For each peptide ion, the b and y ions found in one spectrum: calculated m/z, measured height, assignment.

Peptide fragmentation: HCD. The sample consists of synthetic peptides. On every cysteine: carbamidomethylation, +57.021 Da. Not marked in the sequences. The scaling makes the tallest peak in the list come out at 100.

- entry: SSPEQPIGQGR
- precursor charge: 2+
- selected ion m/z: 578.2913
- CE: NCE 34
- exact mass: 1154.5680
peak_mz Relative ion
175.071 3 b2
175.119 2 y1
232.140 4 y2
314.182 2 y6++
360.199 2 y3
378.212 1 y7++
401.167 1 b4
417.220 15 y4
491.259 23 y9++
529.225 1 b5
530.305 5 y5
534.775 1 y10++
627.357 100 y6
755.416 24 y7
884.458 14 y8
981.511 12 y9

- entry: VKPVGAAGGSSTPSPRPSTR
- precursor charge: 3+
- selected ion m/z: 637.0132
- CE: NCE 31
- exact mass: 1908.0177
peak_mz Relative ion
175.119 3 y1
228.171 7 b2
325.223 1 b3
449.249 1 y8++
460.251 3 y4
555.301 2 b13++
586.805 1 y11++
615.315 3 y12++
643.826 23 y13++
679.345 23 y14++
714.863 9 y15++
743.374 71 y16++
792.908 15 y17++
841.434 100 y18++

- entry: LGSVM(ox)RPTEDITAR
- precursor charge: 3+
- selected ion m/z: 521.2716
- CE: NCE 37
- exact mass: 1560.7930
peak_mz Relative ion
171.113 41 b2
175.119 40 y1
246.156 8 y2
258.145 10 b3
347.204 23 y3
403.206 1 y7++
451.733 6 y8++
460.288 82 y4
529.783 22 y9++
575.315 23 y5
603.301 52 y10++
652.835 14 y11++
660.350 2 b6
694.348 1 b13++
696.351 36 y12++
704.357 14 y6
724.862 100 y13++
805.405 6 y7
902.458 56 y8
1058.559 1 y9
1102.520 3 b10

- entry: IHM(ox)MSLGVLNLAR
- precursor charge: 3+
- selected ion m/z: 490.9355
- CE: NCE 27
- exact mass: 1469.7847
peak_mz Relative ion
175.119 13 y1
246.156 13 y2
251.150 5 b2
293.687 12 y5++
308.633 10 b5++
359.240 23 y3
393.685 6 b7++
473.283 95 y4
529.226 6 b4
586.367 100 y5
616.258 42 b5
685.436 13 y6
729.342 13 b6
742.457 77 y7
786.364 69 b7
885.432 51 b8

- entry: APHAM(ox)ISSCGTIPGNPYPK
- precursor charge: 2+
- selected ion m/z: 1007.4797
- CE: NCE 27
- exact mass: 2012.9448
peak_mz Relative ion
244.166 22 y2
306.156 7 b3
504.282 15 y4
524.229 6 b5
637.313 8 b6
724.345 6 b7
772.399 51 y7
885.483 7 y8
923.435 100 y17++
971.961 6 y18++
1043.552 5 y10
1203.583 7 y11
1242.561 33 b12
1290.615 7 y12
1377.647 16 y13
1490.731 7 y14
1510.678 8 b15
1708.803 6 y16
1770.794 6 b17

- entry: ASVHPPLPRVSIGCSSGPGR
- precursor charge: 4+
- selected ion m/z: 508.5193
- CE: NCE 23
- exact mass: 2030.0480
peak_mz Relative ion
159.076 2 b2
165.100 11 y3++
175.119 6 y1
193.611 12 y4++
232.140 2 y2
237.127 10 y5++
280.643 8 y6++
329.193 40 y3
351.700 6 b7++
360.658 3 y7++
386.215 81 y4
395.204 19 b4
437.923 9 b13+++
473.247 61 y5
491.266 3 b14+++
520.277 2 b15+++
546.291 7 y16+++
560.279 58 y6
571.327 14 b11++
589.309 2 b6
627.870 32 b12++
656.380 100 b13++
736.396 47 b14++
779.912 17 b15++
851.938 3 b17++

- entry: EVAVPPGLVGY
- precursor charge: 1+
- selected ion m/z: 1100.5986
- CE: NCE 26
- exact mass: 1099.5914
peak_mz Relative ion
182.081 1 y1
229.118 1 b2
300.155 1 b3
338.171 1 y3
399.224 1 b4
451.255 1 y4
496.277 1 b5
508.277 1 y5
593.329 1 b6
605.329 1 y6
650.351 1 b7
702.382 100 y7
763.435 4 b8
801.451 3 y8
862.503 4 b9
872.488 1 y9
919.525 1 b10

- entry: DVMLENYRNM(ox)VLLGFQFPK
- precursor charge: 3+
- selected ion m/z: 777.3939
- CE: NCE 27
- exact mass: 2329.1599
peak_mz Relative ion
147.113 24 y1
215.103 49 b2
244.166 31 y2
346.143 52 b3
459.227 19 b4
723.382 40 y6
814.935 17 y13++
836.466 39 y7
871.956 32 y14++
936.477 100 y15++
949.551 41 y8
993.019 61 y16++
1058.540 55 y17++

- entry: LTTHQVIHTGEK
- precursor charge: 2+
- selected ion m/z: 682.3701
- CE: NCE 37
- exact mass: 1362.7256
peak_mz Relative ion
147.113 43 y1
333.177 35 y3
434.225 100 y4
524.780 77 y9++
571.283 81 y5
581.304 23 b5
684.367 29 y6
783.436 35 y7
911.495 48 y8